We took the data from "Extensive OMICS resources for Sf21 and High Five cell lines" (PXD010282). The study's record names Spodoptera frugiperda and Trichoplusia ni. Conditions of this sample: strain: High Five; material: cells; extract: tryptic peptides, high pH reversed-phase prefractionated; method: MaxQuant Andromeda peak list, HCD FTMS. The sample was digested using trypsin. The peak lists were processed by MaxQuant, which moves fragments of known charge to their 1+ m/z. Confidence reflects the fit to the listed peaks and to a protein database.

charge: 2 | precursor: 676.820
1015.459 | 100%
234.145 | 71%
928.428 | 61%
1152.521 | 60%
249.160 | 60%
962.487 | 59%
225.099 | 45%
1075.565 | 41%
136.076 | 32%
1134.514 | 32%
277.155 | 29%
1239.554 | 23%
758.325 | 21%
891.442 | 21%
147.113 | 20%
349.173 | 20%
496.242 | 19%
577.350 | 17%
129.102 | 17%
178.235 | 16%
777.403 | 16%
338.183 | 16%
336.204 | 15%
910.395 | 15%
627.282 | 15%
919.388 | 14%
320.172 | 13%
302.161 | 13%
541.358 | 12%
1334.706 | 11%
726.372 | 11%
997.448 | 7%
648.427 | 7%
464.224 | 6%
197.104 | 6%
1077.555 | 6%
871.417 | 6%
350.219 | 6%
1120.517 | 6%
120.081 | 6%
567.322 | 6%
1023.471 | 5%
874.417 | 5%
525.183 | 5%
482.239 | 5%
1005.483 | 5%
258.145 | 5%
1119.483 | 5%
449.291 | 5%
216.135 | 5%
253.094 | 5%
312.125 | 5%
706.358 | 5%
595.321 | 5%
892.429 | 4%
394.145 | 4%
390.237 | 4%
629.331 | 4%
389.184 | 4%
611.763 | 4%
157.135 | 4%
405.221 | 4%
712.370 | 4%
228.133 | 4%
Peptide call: ISHSGIMMFDSK
ID confidence: very high, 99%
Modified residues: none; Molecular formula: C58H93N15O18S2; Theoretical neutral mass: 1351.6264 Da; Intensity explained: 57%; Species: Trichoplusia ni; Order not fixed by the main ion series: none
Matched peaks:
imm(F)	120.081
y1-H2O	129.102
y1	147.113
int(SH-CO)	197.104
y2-H2O	216.135
int(SH)	225.099
y2	234.145
int(SGI)	258.145
b3-H2O	320.172
b3	338.183
y3	349.173
int(SGIM)	389.184
int(MFD)	394.145
b5-H2O	464.224
b5	482.239
y4	496.242
int(MMFD)	525.183
a6	567.322
b6	595.321
y11-NH3^2	611.763
y5	627.282
b7	726.372
y6	758.325
y7	871.417
y8	928.428
y9-H2O	997.448
y9	1015.459
y10-H2O	1134.514
y10	1152.521
y11	1239.554